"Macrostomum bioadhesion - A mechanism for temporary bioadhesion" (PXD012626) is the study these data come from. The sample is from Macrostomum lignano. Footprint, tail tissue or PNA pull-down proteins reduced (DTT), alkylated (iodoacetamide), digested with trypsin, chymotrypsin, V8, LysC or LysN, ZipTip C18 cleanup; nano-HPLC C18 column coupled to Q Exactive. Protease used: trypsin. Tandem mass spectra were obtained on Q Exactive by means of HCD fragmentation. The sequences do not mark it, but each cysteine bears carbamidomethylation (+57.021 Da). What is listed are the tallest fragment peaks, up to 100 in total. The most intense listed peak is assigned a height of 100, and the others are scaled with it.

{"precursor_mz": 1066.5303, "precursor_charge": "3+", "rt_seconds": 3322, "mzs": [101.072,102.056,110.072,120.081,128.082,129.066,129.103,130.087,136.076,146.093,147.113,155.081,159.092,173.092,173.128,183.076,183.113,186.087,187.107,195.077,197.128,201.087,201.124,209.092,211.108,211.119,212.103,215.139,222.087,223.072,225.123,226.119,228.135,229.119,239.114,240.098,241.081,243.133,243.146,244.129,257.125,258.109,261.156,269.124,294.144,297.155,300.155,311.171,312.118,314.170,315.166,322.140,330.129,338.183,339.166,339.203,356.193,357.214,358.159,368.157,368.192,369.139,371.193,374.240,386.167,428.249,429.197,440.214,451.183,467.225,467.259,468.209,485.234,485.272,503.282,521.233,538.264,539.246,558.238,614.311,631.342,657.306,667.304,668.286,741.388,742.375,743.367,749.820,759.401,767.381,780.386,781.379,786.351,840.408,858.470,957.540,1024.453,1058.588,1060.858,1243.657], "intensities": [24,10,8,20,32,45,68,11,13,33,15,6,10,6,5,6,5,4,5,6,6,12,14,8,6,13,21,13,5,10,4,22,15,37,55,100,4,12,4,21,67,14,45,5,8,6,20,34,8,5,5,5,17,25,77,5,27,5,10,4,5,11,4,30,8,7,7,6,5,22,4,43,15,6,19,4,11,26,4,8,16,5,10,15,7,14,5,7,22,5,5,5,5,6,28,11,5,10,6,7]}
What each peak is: 147.113 [y1 +K]; 261.156 [y2 +N]; 374.240 [y3 +L]; 503.282 [y4 +E]; 631.342 [y5 +Q]; 759.401 [y6 +Q]; 858.470 [y7 +V]; 957.540 [y8 +V]; 1058.588 [y9 +T]; 1243.657 [y12 +GGA]; 257.125 [b2 +QQ]; 356.193 [b3 +V]; 485.234 [b4 +E]; 129.103 [y1-H2O]; 130.087 [y1-NH3]; 243.146 [y2-H2O]; 244.129 [y2-NH3]; 357.214 [y3-NH3]; 485.272 [y4-H2O]; 614.311 [y5-NH3]; 741.388 [y6-H2O]; 742.375 [y6-NH3]; 239.114 [b2-H2O]; 240.098 [b2-NH3]; 338.183 [b3-H2O]; 339.166 [b3-NH3]; 467.225 [b4-H2O]; 468.209 [b4-NH3]; 538.264 [b5-H2O]; 539.246 [b5-NH3]; 667.304 [b6-H2O]; 668.286 [b6-NH3]; 780.386 [b7-H2O]; 781.379 [b7-NH3]; 1024.453 [b9-H2O]; 840.408 [b15-H2O^2]; 101.072 [a1]; 1060.858 [prec-NH3^3]; 129.066 [GA internal]; 155.081 [AT-H2O internal]; 173.092 [AT internal]; 173.128 [TV-CO internal]; 183.076 [EA-H2O internal]; 183.113 [TV-H2O internal]; 186.087 [QG internal]; 201.087 [EA internal]; 201.124 [TV internal]; 211.108 [VE-H2O internal]; 215.139 [EL-CO internal]; 225.123 [EL-H2O internal]; 228.135 [QV internal]; 229.119 [VE internal]; 243.133 [EL internal]; 258.109 [EQ internal]; 300.155 [VEA internal]; 312.118 [EAE-H2O internal]; 314.170 [AEL internal]; 315.166 [ADK internal]; 330.129 [EAE internal]; 358.159 [LED internal]; 368.157 [QQE-H2O internal]; 371.193 [QEL internal]; 386.167 [QQE internal]; 428.249 [ADKL internal]; 429.197 [VEAE internal]; 102.056 [imm(E)]
Peptide: QQVEAELEDVADKLEEQGGATVVQQELNK (prob. 90%)
Chemical formula: C134H221N37O53; Precursor error: -1.4 ppm; Share of listed intensity explained: 78%; Cleavages seen: 13 of 28